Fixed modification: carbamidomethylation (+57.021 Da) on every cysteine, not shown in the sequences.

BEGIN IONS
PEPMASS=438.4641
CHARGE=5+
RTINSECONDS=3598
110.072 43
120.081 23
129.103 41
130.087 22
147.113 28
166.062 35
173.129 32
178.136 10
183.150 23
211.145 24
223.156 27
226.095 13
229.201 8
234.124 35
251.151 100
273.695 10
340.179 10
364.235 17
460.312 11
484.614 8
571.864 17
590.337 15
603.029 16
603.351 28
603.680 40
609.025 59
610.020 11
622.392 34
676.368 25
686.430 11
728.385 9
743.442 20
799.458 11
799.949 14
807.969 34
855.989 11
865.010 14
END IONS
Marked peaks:
147.11 y1 +K
460.31 y4 +LSL
571.86 y10^2
622.39 y11^2 +T
686.43 y12^2 +Q
743.44 y13^2 +N
807.97 y14^2 +E
609.03 y16^3 +PL
364.24 b3 +ILH
129.10 y1-18
130.09 y1-17
799.46 b7-18
855.99 b15-18^2
110.07 imm H
Peptide call: ILHPLENQTVRLGKELSLK (confidence 85%)
Mods: none
Formula: C98H170N28O28
Monoisotopic mass: 2187.2739 Da
Mass error: +4.6 ppm
Explained intensity: 40%
Bond coverage: 8 of 18
Source protein: Myosin-binding protein C, slow-type isoform X1 (MYBPC1, A0A6J0U5T7)
Residues: 485-503
Precursor neutral mass: 2187.284 Da

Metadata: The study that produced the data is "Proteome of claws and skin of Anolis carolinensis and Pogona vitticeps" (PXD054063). Species listed for the study: Anolis carolinensis and Pogona vitticeps. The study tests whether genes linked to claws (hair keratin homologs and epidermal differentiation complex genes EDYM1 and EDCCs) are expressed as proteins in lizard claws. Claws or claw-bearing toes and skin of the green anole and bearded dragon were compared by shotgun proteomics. Sample conditions: material: back skin. Digested with trypsin. Data were collected with HCD fragmentation on Orbitrap Exploris 480.